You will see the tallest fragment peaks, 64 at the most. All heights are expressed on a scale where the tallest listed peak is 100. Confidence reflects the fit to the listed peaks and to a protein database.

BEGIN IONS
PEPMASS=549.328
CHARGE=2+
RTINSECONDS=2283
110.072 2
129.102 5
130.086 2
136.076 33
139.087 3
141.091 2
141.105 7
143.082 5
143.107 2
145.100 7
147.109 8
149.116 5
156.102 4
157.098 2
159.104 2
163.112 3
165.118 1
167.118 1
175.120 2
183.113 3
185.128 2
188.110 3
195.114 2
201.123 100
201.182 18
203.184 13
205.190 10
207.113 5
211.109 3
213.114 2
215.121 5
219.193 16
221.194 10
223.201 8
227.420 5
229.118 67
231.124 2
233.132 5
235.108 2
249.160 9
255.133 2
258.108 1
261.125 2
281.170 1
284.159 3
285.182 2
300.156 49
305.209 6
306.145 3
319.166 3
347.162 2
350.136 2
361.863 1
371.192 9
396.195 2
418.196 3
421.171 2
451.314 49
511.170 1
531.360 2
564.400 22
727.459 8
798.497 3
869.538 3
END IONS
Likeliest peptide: DIAAYIK(itraq8)
Est. probability: 0.95
Modifications: an iTRAQ 8-plex tag on K7
Chemical formula: C44[13C]7H84N11[15N]O14
Theoretical neutral mass: 1096.6435 Da
Explained intensity: 65%
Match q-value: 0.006
Observed mass: 1096.641 Da
Stretches of unproven order: D1-I2
What each peak is: y1 at 451.314; y2 at 564.400; y3 at 727.459; y4 at 798.497; y5 at 869.538; b2 at 229.118; b3 at 300.156; b4 at 371.192; b2-H2O at 211.109; a2 at 201.123; internal AA at 143.082; internal IA at 185.128; internal AY-CO at 207.113; internal AY at 235.108; internal AAY at 306.145; Imm-Y at 136.076; whole tag at 305.209

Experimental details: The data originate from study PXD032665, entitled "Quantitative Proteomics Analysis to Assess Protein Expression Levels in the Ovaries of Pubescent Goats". Species sampled: Capra hircus. The sample: strain: Anhui white goat; material: ovary; itraq mix: prepubertal and pubertal ovaries. The digesting enzyme was trypsin. The instrument in this experiment was Q Exactive HF.